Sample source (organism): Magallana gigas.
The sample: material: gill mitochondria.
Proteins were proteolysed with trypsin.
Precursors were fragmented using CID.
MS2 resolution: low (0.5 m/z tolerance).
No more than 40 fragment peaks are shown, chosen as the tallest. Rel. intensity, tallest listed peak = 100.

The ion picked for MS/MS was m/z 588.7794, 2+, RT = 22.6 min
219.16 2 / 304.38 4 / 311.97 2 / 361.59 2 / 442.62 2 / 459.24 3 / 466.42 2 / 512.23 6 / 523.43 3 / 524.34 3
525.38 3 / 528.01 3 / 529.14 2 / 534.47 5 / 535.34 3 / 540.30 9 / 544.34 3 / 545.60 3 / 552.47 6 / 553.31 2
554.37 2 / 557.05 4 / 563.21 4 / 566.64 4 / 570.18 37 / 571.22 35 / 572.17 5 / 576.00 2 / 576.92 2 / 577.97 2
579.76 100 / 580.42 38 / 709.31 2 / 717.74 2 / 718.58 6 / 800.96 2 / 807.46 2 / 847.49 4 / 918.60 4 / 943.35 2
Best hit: EEAEALYHSK
How sure: 0.80
Measured neutral mass: 1175.544 Da
Labelled peaks:
219.16 2 "?" / 304.38 4 "?" / 311.97 2 "?" / 361.59 2 "?" / 442.62 2 "?" / 459.24 3 "b(4)" / 466.42 2 "?" / 512.23 6 "b(5)-H2O" / 523.43 3 "?" / 524.34 3 "?"
525.38 3 "?" / 528.01 3 "?" / 529.14 2 "?" / 534.47 5 "y(4)" / 535.34 3 "?" / 540.30 9 "?" / 544.34 3 "?" / 545.60 3 "?" / 552.47 6 "?" / 553.31 2 "?"
554.37 2 "?" / 557.05 4 "?" / 563.21 4 "?" / 566.64 4 "?" / 570.18 37 "?" / 571.22 35 "?" / 572.17 5 "?" / 576.00 2 "?" / 576.92 2 "?" / 577.97 2 "?"
579.76 100 "prec-H2O 2+" / 580.42 38 "?" / 709.31 2 "?" / 717.74 2 "?" / 718.58 6 "y(6)" / 800.96 2 "?" / 807.46 2 "?" / 847.49 4 "y(7)" / 918.60 4 "y(8)" / 943.35 2 "?"